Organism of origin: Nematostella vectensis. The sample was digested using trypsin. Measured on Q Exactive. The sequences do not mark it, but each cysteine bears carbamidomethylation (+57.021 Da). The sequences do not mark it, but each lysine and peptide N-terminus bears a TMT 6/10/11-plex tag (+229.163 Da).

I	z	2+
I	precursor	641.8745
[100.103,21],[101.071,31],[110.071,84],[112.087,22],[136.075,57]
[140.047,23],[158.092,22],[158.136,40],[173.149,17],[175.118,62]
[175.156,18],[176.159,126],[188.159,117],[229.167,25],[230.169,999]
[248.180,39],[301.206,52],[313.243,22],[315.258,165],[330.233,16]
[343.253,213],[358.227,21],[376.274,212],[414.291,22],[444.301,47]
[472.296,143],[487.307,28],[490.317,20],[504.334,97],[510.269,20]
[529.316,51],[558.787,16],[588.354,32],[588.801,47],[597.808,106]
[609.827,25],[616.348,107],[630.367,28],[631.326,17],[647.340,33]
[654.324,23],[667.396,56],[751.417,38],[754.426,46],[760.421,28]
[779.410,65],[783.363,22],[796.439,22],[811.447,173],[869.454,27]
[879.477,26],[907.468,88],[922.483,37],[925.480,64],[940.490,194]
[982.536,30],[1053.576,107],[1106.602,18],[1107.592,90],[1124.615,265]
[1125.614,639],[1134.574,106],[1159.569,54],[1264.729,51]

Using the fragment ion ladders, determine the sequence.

The precursor m/z of 641.8745 at charge 2+ translates to a neutral mass of 1281.734 Da.

y series, read from the C-terminus, beginning at water plus a proton (19.018):
y1 376.274: +357.256 = K(+229.16)
y2 504.334: +128.060 = Q
y3 667.396: +163.062 = Y
y4 754.426: +87.030 = S
y5 811.447: +57.021 = G
y6 940.490: +129.043 = E
The last y ion falls 342.25 short of MH+, which corresponds to L/I with the terminal +229.16

The b series goes from the N-terminus, and its starting value is a proton (1.007):
b1 343.253: +342.246 = L/I with the terminal +229.16
b2 472.296: +129.043 = E
b3 529.316: +57.020 = G
b4 616.348: +87.032 = S
b5 779.410: +163.062 = Y
b6 907.468: +128.058 = Q
From the last b ion up to MH+ less water: 357.26 = K(+229.16)

The peptide comes out as IEGSYQK, calculated mass 1281.733 Da. These steps cannot tell L from I.

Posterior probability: 99%
Marked peaks:
230.17	whole tag
343.25	b(1)
376.27	y(1)
940.49	y(6)
811.45	y(5)
315.26	a(1)
472.30	b(2)
616.35	b(4)
504.33	y(2)
907.47	b(6)
779.41	b(5)
136.08	Imm-Y
667.40	y(3)
529.32	b(3)
444.30	a(2)
754.43	y(4)
751.42	a(5)
922.48	y(6)-H2O
588.35	a(4)
101.07	Imm-Q
487.31	y(2)-NH3
879.48	a(6)